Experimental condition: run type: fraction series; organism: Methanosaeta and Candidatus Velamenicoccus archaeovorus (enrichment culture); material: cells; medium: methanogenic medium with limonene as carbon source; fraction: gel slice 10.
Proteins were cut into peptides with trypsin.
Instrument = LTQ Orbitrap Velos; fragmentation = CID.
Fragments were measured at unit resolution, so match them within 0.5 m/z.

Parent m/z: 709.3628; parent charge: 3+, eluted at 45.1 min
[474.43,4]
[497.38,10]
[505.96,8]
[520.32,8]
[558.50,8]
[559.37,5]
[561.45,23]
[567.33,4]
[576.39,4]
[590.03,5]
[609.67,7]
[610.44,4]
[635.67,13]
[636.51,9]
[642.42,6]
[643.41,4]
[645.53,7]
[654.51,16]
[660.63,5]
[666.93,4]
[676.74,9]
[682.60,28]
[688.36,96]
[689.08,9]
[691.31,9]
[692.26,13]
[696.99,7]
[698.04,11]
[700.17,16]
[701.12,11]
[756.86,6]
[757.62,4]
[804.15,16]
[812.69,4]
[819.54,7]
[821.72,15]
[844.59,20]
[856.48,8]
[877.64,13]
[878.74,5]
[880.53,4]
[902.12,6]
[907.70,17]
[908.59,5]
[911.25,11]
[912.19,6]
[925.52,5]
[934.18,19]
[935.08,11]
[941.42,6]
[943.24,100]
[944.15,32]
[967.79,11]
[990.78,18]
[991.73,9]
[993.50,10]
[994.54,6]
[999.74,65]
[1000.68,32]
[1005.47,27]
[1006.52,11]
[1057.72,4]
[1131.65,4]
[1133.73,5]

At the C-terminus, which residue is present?
K, that is, lysine.

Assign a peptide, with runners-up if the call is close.
#1 KIAGDELEHQGELADM[+15.9949]IIK, probability 99%

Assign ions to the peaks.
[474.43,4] none
[497.38,10] b9(2+)
[505.96,8] none
[520.32,8] y4
[558.50,8] none
[559.37,5] none
[561.45,23] b10(2+)
[567.33,4] y10(2+)
[576.39,4] none
[590.03,5] b11(2+)
[609.67,7] none
[610.44,4] none
[635.67,13] none
[636.51,9] none
[642.42,6] none
[643.41,4] none
[645.53,7] none
[654.51,16] b12(2+)
[660.63,5] none
[666.93,4] none
[676.74,9] none
[682.60,28] none
[688.36,96] y6-H2O
[689.08,9] none
[691.31,9] none
[692.26,13] none
[696.99,7] none
[698.04,11] none
[700.17,16] none
[701.12,11] none
[756.86,6] y13(2+)
[757.62,4] none
[804.15,16] b15(2+)
[812.69,4] none
[819.54,7] y7
[821.72,15] y14(2+)
[844.59,20] none
[856.48,8] b8
[877.64,13] b16(2+)
[878.74,5] none
[880.53,4] none
[902.12,6] none
[907.70,17] y16(2+)
[908.59,5] none
[911.25,11] none
[912.19,6] none
[925.52,5] none
[934.18,19] b17(2+) or y17-H2O(2+)
[935.08,11] none
[941.42,6] none
[943.24,100] y17(2+)
[944.15,32] none
[967.79,11] none
[990.78,18] b18(2+) or y18-H2O(2+)
[991.73,9] none
[993.50,10] b9
[994.54,6] b9+i
[999.74,65] y18(2+)
[1000.68,32] none
[1005.47,27] y9
[1006.52,11] y9+i
[1057.72,4] none
[1131.65,4] none
[1133.73,5] y10

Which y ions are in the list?
y4, y7, y9, y10, y13, y14, y16, y17 and y18.

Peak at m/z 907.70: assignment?
Assignment for m/z 907.70: y16(2+), i.e. the last 16 residues (GDELEHQGELADMIIK), charge 2+.

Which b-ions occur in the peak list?
b8, b9, b10, b11, b12, b15 and b16.

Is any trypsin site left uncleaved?
Cleavage did not occur after K1; the total is 1.